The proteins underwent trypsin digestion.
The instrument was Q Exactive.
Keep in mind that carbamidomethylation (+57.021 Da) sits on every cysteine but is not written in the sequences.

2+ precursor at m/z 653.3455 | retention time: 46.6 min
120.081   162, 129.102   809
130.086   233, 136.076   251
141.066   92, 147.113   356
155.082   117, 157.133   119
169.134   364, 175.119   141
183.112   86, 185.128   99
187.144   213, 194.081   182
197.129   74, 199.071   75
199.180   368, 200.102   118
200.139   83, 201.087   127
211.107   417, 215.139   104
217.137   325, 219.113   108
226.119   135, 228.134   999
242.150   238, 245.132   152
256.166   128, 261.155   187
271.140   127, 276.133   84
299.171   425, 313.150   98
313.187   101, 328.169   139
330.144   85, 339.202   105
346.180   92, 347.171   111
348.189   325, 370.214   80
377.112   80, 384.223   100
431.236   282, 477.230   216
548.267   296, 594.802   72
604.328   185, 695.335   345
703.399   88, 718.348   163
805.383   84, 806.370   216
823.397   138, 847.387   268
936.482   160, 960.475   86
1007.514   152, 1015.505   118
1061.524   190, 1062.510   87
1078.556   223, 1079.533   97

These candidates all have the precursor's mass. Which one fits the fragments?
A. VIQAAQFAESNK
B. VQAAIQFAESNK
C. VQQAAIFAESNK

Chosen: B (VQAAIQFAESNK). The matched b and y ions number 7 for A, 12 for B and 8 for C.

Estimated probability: 99%
What each peak is: 228.134 b2; 129.102 y1-H2O; 299.171 b3; 211.107 b2-NH3; 147.113 y1; 695.335 y6; 348.189 y3; 548.267 y5; 242.150 int. IQ; 130.086 y1-NH3; 1078.556 y10; 477.230 y4; 806.370 y7-NH3; 1061.524 y10-NH3; 261.155 y2; 120.081 imm F; 936.482 y8; 1007.514 y9; 823.397 y7; 256.166 int. AAI; 271.140 int. QAA; 201.087 int. AE; 157.133 int. AI-CO; 200.102 int. QA; 347.171 int. QFA; 219.113 int. FA; 313.187 int. AIQ; 384.223 int. QAAI; 185.128 int. AI; 276.133 int. QF; 805.383 y7-H2O; 200.139 a2; 594.802 y11-H2O(2+)
Probable co-eluting peptide: IMTIETADAANR (2+), giving 175.119 y1; 245.132 b2; 346.180 b3; 431.236 y4; 718.348 y7; 847.387 y8; 960.475 y9